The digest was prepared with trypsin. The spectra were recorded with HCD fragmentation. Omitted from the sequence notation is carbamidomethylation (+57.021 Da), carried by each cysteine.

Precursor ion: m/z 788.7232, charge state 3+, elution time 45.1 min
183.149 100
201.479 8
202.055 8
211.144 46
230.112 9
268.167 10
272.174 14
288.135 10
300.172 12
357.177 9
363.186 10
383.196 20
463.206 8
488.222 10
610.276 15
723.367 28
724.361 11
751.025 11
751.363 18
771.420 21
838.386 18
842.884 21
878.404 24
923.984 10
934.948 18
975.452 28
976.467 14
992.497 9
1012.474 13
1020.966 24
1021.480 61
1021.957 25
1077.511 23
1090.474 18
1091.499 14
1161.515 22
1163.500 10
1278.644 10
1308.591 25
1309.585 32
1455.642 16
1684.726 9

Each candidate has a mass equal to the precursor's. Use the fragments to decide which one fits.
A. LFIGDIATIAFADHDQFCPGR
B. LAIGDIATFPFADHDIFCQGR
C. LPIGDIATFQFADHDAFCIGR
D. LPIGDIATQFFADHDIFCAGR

D, peptide LPIGDIATQFFADHDIFCAGR.

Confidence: near certain
Marked peaks: 183.15 is a2; 211.14 is b2; 230.11 is internal-TQ; 268.17 is internal-PIG; 357.18 is internal-GDIA; 383.20 is internal-PIGD; 463.21 is y4; 488.22 is y8^2+; 610.28 is y5; 723.37 is y6; 751.03 is y20^3+; 751.36 is y20^3+ M+1; 838.39 is y7; 842.88 is y14^2+; 878.40 is y15^2+; 934.95 is y16^2+; 975.45 is y8; 1020.97 is y18^2+; 1077.51 is y19^2+; 1090.47 is y9; 1161.52 is y10; 1308.59 is y11; 1309.59 is y11 M+1; 1455.64 is y12; 1684.73 is y14